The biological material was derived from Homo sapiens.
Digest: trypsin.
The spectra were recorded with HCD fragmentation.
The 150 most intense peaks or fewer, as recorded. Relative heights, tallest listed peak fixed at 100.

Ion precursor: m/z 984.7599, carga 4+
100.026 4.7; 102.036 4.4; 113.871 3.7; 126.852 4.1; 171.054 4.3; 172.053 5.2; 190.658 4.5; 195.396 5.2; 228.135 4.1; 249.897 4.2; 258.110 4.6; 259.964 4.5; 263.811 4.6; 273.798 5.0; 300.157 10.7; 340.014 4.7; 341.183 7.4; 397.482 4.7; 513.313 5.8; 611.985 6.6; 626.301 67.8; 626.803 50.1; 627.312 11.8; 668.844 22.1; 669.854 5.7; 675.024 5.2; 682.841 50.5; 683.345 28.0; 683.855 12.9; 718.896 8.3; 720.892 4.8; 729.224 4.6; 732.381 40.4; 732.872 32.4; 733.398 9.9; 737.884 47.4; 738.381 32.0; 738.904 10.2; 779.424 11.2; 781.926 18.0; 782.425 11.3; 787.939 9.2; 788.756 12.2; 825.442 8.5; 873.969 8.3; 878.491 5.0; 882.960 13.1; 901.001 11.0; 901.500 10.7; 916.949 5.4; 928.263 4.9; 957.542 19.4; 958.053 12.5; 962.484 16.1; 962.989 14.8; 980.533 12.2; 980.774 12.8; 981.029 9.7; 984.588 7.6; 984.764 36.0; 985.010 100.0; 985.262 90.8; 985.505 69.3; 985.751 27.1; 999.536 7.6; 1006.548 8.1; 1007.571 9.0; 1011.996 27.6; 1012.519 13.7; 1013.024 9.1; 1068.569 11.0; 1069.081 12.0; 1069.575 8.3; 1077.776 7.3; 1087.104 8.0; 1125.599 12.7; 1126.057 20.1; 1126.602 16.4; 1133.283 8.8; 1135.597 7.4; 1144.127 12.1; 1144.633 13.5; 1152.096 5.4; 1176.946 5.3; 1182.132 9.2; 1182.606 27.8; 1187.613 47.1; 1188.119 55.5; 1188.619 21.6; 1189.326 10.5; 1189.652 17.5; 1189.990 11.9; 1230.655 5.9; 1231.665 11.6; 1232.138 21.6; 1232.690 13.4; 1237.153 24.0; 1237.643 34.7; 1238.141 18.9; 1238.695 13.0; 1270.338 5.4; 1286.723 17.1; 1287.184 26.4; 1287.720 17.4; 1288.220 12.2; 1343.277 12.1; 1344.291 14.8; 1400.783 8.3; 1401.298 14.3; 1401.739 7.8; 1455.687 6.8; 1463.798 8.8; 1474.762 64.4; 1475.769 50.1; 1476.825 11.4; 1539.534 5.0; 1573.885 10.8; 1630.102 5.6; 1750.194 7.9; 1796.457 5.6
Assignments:
mz,ion
779.42,y6
878.49,y7 +V
1006.55,y8 +Q
1474.76,y12
737.88,y12²⁺
901.00,y15²⁺ +NLV
957.54,y16²⁺ +I
1187.61,y20²⁺
1237.15,y21²⁺ +V
300.16,b3 +LGE
999.54,b10
626.30,b12²⁺ +HD
682.84,b13²⁺ +I
732.38,b14²⁺ +V
781.93,b15²⁺ +V
825.44,b16²⁺ +S
962.48,b18²⁺ +NC[Carbamidomethyl]
1012.00,b19²⁺ +V
1068.57,b20²⁺ +I
1182.13,b22²⁺ +NL
1231.67,b23²⁺ +V
1401.74,b26²⁺ +PDK
1135.60,y19-NH3²⁺
984.76,prec⁴⁺
228.14,int IN
258.11,int QE
341.18,int PDK
626.80,b12²⁺ M+1
683.35,b13²⁺ M+1
738.38,y12²⁺ M+1
782.43,b15²⁺ M+1
901.50,y15²⁺ M+1
962.99,b18²⁺ M+1
985.01,prec⁴⁺ M+1
985.26,prec⁴⁺ M+2
985.51,prec⁴⁺ M+3
1188.12,y20²⁺ M+1
1188.62,y20²⁺ M+2
1475.77,y12 M+1
Peptide call: LGEAGIKNESHDIVVSNC[Carbamidomethyl]VINLVPDKQQVLQEAYR
Confidence: good
Chemical formula: C170H279N49O56S
Precursor error: -2.7 ppm
Explained intensity: 56%
Measured neutral mass: 3935.010 Da
Residues the ladder does not order: L1-E3, A4-S10, H11-D12, N17-C18, N21-L22, P24-K26, L30-R35